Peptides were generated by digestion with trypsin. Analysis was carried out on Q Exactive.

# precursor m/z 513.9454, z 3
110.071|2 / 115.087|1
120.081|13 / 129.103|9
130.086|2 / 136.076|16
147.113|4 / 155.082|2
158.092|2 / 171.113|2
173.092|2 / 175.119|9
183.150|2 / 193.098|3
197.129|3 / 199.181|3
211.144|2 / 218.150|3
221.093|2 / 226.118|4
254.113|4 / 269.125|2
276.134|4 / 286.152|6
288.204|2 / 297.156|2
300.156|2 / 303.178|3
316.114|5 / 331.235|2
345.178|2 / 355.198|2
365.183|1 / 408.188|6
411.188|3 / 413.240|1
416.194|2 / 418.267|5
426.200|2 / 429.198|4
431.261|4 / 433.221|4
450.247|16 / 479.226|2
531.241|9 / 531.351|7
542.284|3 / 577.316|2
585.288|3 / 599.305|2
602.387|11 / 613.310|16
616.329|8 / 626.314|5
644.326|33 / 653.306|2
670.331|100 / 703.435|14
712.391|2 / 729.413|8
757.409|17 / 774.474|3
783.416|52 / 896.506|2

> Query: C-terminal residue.
Arginine, i.e. R.

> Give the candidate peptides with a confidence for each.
{"SKEGEIIIGYFQR": "99%"}

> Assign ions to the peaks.
175.119 y1 | 303.178 y2 | 450.247 y3 | 613.310 y4 | 670.331 y5 | 783.416 y6 | 896.506 y7 | 345.178 b3 | 173.092 b3++ | 531.241 b5 | 644.326 b6 | 757.409 b7 | 158.092 y1-NH3 | 286.152 y2-NH3 | 433.221 y3-NH3 | 653.306 y5-NH3 | 626.314 b6-H2O | 616.329 a6 | 729.413 a7 | 171.113 internal-IG | 193.098 internal-GY-CO | 221.093 internal-GY | 276.134 internal-FQ | 300.156 internal-GEI | 316.114 internal-EGE | 413.240 internal-GEII | 429.198 internal-EGEI | 120.081 immonium F | 136.076 immonium Y

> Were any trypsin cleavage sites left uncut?
1 found, after K2.

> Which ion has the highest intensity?
The signal at m/z 670.331 corresponds to y5, namely the last 5 residues (GYFQR), charge 1+.

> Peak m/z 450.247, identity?
The ion y3 accounts for m/z 450.247: the last 3 residues (FQR), charge 1+.

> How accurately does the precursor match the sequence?
The deviation from the calculated m/z of 513.9437 is +3.3 ppm.